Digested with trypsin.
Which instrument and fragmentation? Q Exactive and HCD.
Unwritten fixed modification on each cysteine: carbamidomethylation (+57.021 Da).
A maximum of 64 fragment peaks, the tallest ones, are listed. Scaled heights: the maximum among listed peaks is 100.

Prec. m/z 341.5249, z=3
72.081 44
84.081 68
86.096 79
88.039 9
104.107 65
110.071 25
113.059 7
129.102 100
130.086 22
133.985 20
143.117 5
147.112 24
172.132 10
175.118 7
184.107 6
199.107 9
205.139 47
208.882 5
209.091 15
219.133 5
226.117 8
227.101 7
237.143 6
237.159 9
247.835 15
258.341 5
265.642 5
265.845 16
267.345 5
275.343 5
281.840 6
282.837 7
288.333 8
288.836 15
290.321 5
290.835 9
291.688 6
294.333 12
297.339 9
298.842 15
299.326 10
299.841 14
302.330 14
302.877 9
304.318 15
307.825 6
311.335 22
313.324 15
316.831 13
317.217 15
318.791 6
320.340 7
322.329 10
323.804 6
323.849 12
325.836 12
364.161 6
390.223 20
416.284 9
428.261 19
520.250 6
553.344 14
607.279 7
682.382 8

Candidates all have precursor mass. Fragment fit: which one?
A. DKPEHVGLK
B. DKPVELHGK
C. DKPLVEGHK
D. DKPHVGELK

Answer: A, DKPEHVGLK. Matched b and y ions: 7 for A, 3 for B, 4 for C and 3 for D.

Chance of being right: 99%
Peak assignments: 129.102: y1-H2O | 86.096: imm L/I | 84.081: imm K-NH3 | 72.081: imm V | 110.071: imm H | 147.112: y1 | 130.086: y1-NH3 | 390.223: y7++ | 317.217: y3 | 553.344: y5 | 416.284: y4 | 88.039: a1 | 226.117: b2-H2O | 682.382: y6 | 227.101: b2-NH3 | 607.279: b5 | 520.250: internal PEHVG | 364.161: internal PEH